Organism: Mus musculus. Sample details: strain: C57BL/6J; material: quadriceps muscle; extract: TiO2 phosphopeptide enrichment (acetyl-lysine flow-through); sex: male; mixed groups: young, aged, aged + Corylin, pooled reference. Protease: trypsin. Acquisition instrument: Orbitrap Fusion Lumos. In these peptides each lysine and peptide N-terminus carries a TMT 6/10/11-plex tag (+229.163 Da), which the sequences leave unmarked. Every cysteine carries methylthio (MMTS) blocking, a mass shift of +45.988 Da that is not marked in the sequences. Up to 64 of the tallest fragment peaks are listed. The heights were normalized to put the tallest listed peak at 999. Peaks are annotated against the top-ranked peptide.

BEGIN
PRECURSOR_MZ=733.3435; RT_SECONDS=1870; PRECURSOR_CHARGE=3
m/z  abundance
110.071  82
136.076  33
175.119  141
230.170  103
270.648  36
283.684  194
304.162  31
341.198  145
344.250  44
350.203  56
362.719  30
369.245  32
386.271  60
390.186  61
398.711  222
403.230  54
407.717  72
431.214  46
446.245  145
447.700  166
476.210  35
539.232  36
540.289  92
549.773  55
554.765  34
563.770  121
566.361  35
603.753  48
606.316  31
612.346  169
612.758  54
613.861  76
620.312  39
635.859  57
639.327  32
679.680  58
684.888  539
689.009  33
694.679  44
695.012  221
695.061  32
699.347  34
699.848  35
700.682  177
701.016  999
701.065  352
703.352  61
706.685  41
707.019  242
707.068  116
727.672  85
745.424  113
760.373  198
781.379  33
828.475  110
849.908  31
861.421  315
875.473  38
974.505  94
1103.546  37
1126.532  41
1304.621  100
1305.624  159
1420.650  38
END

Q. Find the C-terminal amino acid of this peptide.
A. Arginine, i.e. R.

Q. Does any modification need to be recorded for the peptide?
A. Affirmative: phosphorylation on T3.

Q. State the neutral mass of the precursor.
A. Take the m/z, subtract 1.00728, multiply what remains by 3, and you get 2197.009 Da.

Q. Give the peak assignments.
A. 175.119 (y1 +R); 304.162 (y2 +E); 403.230 (y3 +V); 540.289 (y4 +H); 270.648 (y4^2+); 703.352 (y5 +Y); 760.373 (y6 +G); 861.421 (y7 +T); 431.214 (y7^2+); 974.505 (y8 +I); 1103.546 (y9 +E); 1304.621 (y12 +GGS); 386.271 (b1 +R); 390.186 (b4^2+ +PT(ph)D); 447.700 (b5^2+ +D); 476.210 (b6^2+ +G); 612.758 (b9^2+ +GSE); 566.361 (b3-H3PO4); 283.684 (b3-H3PO4^2+); 341.198 (b4-H3PO4^2+); 398.711 (b5-H3PO4^2+); 539.232 (b8-H2O^2+); 1126.532 (b9-H3PO4); 563.770 (b9-H3PO4^2+); 603.753 (b9-H2O^2+); 620.312 (b10-H3PO4^2+); 699.347 (b12-H3PO4^2+); 700.682 (precursor-H3PO4^3+); 727.672 (precursor-NH3^3+); 110.071 (H immonium); 136.076 (Y immonium); 230.170 (tag ion); 699.848 (b12-H3PO4^2+ M+1); 1305.624 (y12 M+1)

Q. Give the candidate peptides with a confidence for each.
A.
1. RPT(ph)DDGGSEITGYHVER	high

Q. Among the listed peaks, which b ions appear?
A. b1, b4, b5, b6 and b9.

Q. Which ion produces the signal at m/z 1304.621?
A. m/z 1304.621: y12, the last 12 residues (GGSEITGYHVER), charge 1+.

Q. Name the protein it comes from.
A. Titin (Ttn, A2ASS6), residues 22383 to 22399.

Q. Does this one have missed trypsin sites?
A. There are none.